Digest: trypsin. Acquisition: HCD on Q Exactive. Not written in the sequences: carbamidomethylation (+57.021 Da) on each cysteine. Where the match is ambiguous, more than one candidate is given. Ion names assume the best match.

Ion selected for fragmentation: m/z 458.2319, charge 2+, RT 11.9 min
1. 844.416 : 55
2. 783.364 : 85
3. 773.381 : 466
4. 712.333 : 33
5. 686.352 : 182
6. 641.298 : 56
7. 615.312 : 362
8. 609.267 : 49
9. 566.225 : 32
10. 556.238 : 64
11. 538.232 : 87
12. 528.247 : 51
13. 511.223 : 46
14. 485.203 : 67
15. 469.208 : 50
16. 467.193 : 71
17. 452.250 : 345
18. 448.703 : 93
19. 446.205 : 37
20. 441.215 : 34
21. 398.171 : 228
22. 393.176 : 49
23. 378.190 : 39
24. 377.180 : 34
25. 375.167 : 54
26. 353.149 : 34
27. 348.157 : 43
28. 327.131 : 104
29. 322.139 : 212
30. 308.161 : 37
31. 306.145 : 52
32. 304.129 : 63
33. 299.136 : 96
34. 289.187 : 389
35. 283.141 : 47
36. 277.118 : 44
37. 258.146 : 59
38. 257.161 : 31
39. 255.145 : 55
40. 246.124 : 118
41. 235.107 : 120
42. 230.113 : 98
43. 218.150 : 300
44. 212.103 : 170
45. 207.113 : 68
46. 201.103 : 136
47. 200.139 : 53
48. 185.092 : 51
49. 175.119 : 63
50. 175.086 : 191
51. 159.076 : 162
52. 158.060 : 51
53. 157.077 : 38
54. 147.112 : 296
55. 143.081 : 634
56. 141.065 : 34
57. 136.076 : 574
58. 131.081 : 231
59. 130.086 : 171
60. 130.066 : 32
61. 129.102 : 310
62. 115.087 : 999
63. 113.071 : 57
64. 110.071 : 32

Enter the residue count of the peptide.
9 residues in total.

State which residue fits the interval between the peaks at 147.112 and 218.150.
gap=71.038; residue=alanine (A); residue mass=71.037

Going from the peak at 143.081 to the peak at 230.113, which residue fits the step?
The residue mass of serine (S) is 87.032, which matches the gap of 87.032.

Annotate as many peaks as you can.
{"y(1)": 147.112, "y(2)": 218.150, "y(3)": 289.187, "y(4)": 452.250, "y(5)": 615.312, "y(5) 2+": 308.161, "y(6)": 686.352, "y(7)": 773.381, "y(8)": 844.416, "b(2)": 143.081, "b(3)": 230.113, "y(1)-H2O": 129.102, "y(1)-NH3": 130.086, "y(2)-H2O": 200.139, "y(7)-H2O 2+": 378.190, "b(3)-H2O": 212.103, "b(4)-H2O": 283.141, "b(5)-H2O": 446.205, "b(6)-H2O": 609.267, "a(2)": 115.087, "int(AS-CO)": 131.081, "int(AS-H2O)": 141.065, "int(AS)": 159.076, "int(AY-CO)": 207.113, "int(AY)": 235.107, "int(YY-CO)": 299.136, "int(SAY-H2O)": 304.129, "int(YAA)": 306.145, "int(SAY)": 322.139, "int(YY)": 327.131, "int(ASAY)": 393.176, "int(AYY)": 398.171, "int(AYYA)": 469.208, "int(SAYY)": 485.203, "imm(Y)": 136.076}

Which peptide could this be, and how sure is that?
AASAYYAAK - almost certain

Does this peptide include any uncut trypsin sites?
Zero.

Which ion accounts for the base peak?
Peak m/z 115.087 -> a(2): the first 2 residues (AA), charge 1+, minus CO.

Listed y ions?
y1, y2, y3, y4, y5, y6, y7 and y8.